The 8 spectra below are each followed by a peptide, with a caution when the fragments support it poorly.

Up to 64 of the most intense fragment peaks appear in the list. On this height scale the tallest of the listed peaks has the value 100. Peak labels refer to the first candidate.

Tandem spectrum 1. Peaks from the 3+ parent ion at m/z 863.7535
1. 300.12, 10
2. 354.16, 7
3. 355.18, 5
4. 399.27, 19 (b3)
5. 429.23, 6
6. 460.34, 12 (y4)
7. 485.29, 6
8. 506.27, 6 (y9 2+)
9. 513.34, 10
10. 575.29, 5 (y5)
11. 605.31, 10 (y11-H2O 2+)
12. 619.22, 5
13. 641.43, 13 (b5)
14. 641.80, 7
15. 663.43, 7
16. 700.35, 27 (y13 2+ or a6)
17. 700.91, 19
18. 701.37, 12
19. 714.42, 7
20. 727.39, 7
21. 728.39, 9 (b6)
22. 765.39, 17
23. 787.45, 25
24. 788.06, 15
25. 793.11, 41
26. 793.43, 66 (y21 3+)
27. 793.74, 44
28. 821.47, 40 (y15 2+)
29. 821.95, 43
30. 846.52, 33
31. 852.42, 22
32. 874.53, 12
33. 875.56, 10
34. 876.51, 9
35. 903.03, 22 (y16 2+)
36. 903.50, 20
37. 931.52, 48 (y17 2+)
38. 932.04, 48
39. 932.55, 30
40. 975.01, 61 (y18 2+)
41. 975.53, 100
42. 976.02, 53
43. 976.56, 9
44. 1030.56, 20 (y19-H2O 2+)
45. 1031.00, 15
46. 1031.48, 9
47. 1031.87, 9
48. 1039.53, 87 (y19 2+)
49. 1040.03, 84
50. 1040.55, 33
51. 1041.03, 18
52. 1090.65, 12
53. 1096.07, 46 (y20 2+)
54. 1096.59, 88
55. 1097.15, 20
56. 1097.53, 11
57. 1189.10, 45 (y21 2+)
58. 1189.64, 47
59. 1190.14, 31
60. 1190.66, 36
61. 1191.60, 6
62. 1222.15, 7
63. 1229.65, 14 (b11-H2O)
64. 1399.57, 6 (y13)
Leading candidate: VLWLESGYLEGDDTDAHIDTLAR (99%)
PTMs: none | Precursor mass error: -0.3 ppm | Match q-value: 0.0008

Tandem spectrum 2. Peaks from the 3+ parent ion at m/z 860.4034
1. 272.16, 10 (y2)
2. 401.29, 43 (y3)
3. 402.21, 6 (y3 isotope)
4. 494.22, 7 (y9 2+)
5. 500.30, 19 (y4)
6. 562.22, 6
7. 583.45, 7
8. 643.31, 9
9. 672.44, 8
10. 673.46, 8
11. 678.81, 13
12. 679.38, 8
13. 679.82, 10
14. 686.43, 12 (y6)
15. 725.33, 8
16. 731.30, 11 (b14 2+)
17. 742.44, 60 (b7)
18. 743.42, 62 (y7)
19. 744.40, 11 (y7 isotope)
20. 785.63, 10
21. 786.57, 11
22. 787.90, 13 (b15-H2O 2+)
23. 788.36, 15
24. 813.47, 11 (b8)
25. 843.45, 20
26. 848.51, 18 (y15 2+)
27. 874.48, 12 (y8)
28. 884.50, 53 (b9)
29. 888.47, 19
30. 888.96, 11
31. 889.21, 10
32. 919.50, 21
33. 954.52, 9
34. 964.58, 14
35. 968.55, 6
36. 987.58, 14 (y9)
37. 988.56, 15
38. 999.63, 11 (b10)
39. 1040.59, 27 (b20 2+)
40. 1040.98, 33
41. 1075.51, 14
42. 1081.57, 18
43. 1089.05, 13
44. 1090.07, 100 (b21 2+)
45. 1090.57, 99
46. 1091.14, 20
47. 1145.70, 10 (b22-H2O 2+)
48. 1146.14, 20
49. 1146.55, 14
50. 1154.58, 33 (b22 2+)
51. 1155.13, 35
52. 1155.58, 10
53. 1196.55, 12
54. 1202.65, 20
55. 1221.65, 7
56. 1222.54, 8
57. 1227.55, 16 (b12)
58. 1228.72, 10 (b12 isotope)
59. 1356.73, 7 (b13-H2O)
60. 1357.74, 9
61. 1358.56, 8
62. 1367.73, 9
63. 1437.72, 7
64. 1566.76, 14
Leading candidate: VDVEDAIAADEVFSMLMGDAVEPR (99%)
PTMs: none | Precursor mass error: -1.8 ppm | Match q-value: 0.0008

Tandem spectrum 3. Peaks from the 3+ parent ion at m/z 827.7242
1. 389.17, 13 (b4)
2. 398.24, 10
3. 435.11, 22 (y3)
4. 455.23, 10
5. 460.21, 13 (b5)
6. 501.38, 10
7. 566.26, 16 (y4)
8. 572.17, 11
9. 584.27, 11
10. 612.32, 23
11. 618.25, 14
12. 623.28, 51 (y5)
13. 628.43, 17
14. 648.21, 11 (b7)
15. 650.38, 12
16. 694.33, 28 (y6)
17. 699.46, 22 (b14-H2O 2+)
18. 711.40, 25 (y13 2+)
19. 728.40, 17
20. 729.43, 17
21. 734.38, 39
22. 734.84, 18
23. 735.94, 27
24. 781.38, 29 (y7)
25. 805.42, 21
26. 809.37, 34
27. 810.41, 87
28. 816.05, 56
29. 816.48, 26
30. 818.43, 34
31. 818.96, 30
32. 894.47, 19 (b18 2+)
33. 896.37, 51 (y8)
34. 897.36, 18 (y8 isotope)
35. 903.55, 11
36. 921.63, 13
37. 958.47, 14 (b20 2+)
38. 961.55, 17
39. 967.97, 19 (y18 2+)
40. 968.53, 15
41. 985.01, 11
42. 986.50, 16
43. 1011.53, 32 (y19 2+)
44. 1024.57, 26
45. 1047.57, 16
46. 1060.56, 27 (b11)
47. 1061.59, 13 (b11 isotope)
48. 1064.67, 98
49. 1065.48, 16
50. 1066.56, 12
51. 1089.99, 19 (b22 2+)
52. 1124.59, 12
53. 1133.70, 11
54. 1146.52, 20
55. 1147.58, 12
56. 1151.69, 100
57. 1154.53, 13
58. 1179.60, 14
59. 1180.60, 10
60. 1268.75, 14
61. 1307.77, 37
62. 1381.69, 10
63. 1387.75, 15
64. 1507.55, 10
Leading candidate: GETTASTGELLQLNGLDSAGMMER (99%)
PTMs: none | Precursor mass error: -0.6 ppm | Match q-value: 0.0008

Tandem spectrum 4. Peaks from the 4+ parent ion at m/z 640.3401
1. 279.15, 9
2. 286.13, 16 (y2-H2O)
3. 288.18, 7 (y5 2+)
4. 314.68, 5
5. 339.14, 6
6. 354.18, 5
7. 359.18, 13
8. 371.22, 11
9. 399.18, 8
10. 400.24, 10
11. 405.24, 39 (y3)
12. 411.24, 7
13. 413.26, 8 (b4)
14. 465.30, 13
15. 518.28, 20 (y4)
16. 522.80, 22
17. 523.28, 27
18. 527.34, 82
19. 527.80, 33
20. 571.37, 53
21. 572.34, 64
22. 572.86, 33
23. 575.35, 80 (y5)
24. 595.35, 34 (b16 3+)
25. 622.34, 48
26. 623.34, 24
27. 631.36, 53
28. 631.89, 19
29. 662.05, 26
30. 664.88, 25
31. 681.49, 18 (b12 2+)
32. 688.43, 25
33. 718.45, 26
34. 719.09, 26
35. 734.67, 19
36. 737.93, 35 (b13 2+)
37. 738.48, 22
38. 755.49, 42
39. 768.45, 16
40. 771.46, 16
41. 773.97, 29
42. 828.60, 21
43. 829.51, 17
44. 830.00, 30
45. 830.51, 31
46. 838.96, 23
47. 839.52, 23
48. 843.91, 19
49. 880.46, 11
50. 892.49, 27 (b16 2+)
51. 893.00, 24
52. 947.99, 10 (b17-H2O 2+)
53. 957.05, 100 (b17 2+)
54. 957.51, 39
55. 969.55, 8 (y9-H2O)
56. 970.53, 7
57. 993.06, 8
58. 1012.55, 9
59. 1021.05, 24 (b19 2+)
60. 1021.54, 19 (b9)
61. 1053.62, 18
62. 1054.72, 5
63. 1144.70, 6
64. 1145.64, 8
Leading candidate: LLADTLAWHRPSLPPDEAGLTER (90%)
PTMs: none | Precursor mass error: +0.9 ppm | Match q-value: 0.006

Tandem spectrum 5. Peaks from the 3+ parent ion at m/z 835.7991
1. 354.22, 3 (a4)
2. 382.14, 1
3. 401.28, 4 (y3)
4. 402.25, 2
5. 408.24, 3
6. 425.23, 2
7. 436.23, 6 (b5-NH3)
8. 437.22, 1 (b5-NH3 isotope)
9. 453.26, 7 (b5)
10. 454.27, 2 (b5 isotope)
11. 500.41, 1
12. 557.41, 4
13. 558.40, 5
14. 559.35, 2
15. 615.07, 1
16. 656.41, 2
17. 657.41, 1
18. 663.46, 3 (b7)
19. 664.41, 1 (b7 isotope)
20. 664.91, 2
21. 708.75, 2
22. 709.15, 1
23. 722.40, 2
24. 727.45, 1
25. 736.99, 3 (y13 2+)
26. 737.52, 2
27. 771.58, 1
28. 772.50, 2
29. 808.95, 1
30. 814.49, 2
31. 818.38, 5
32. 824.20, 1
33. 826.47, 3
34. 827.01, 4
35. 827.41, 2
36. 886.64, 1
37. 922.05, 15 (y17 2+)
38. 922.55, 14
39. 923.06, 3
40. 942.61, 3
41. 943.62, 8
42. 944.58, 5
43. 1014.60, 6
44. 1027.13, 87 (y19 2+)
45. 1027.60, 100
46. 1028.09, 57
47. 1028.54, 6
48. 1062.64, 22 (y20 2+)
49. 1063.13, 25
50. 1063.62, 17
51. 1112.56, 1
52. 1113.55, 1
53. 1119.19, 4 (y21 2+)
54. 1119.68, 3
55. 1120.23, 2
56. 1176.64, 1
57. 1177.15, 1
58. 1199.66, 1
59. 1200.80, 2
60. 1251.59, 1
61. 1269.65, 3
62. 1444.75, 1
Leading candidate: GPNIAPLPEGSPPPERIEGPVLIR (90%)
PTMs: none | Precursor mass error: +0.1 ppm | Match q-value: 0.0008

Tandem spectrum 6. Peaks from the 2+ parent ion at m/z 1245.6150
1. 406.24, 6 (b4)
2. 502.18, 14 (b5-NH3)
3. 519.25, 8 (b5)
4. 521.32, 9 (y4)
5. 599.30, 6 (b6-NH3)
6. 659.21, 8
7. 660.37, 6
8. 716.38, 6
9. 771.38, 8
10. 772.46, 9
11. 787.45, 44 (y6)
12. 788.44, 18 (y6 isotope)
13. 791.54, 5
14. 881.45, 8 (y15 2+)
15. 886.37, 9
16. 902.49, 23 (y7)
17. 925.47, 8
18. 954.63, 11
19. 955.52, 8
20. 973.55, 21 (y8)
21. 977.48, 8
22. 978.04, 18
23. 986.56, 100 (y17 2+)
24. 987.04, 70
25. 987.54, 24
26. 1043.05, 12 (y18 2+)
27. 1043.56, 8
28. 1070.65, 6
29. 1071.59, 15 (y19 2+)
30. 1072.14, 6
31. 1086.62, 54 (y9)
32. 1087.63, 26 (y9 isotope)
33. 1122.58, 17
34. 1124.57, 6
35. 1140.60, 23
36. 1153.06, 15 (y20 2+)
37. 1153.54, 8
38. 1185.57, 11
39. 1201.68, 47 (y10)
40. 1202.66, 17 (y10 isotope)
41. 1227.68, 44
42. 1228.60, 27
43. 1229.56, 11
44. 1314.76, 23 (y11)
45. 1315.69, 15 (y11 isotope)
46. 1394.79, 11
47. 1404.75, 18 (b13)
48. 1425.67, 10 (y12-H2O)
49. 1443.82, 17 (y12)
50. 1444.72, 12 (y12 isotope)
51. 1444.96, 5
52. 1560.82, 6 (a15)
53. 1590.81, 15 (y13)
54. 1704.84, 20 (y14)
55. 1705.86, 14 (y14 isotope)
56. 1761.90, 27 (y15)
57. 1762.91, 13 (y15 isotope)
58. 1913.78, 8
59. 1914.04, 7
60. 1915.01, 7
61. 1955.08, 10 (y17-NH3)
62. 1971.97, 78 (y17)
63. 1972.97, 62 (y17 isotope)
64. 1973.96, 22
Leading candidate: ANYGLPLGNFELDLADHELNFK (99%)
PTMs: none | Precursor mass error: -2.9 ppm | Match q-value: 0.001

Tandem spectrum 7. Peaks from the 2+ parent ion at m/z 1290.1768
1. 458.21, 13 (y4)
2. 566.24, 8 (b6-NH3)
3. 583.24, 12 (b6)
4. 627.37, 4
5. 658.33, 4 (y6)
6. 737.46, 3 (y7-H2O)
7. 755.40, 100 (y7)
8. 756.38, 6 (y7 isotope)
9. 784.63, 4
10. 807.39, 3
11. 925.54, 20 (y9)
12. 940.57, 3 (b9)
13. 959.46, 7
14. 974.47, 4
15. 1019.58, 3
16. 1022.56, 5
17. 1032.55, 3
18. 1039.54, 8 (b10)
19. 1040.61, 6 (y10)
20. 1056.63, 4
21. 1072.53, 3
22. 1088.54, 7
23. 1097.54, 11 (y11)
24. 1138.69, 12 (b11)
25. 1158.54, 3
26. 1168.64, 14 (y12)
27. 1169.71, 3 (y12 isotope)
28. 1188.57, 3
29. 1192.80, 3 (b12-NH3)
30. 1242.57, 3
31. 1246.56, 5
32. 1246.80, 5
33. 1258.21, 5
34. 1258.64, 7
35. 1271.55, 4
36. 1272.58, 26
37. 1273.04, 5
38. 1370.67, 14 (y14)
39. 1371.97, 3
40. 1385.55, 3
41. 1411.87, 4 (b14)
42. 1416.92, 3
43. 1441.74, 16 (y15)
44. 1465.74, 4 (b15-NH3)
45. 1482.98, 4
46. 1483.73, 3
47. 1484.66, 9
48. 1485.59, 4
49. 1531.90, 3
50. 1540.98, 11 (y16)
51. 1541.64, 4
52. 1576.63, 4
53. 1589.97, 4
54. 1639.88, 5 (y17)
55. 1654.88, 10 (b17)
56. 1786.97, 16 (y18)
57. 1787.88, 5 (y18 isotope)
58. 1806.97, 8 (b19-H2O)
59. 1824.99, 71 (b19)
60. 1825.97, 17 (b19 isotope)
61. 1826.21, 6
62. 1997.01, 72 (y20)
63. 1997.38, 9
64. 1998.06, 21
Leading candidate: AVNANIPIFVVASDAGDGLPSLPDAR (99%)
PTMs: none | Precursor mass error: -0.0 ppm | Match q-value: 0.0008

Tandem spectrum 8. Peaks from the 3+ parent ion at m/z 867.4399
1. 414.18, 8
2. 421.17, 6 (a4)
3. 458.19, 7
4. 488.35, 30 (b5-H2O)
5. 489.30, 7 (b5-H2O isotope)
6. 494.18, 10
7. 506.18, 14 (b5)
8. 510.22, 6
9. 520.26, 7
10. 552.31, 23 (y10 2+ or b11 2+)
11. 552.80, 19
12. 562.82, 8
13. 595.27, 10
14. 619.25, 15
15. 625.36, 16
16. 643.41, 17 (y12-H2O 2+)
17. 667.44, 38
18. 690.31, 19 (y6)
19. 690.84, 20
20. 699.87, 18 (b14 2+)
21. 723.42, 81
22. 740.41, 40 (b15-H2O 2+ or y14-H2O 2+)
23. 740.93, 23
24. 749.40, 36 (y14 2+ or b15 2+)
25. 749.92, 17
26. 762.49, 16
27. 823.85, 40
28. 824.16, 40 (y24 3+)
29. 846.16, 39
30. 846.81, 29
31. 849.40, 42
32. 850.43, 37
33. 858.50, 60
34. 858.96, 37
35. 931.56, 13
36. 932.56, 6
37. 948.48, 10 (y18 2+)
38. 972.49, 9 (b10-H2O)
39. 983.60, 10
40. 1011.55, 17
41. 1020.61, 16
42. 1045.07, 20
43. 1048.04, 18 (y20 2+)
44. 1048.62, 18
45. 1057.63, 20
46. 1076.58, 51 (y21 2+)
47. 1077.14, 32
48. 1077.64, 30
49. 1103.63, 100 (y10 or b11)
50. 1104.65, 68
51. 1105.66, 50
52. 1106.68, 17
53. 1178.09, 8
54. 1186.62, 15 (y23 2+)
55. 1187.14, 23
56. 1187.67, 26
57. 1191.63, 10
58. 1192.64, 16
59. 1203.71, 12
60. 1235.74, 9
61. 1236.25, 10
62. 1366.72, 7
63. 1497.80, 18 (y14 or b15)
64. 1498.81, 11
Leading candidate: MPGYGTVNLGLHGTVPMQGSVPM[Oxidation]LK (65%) or MPGYGTVNLGLHGTVPM[Oxidation]QGSVPMLK (20%)
Too few site-determining ions to place the modification firmly.

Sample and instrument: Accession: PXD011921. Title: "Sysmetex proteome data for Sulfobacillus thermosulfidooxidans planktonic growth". Part of a biomining project studying planktonic and biofilm cells of acidophilic bacteria during bioleaching of chalcopyrite, with single and mixed species cultures and different inoculation orders. This dataset covers the proteome of planktonic Sulfobacillus thermosulfidooxidans cells. Sample conditions: organism: Sulfobacillus thermosulfidooxidans; strain: DSM 9293; genome: GCF_900176145.1; material: planktonic cells. The enzyme used for digestion was trypsin. The instrument in this experiment was LTQ Orbitrap Elite. Fragments were measured at unit resolution, so match them within 0.5 m/z.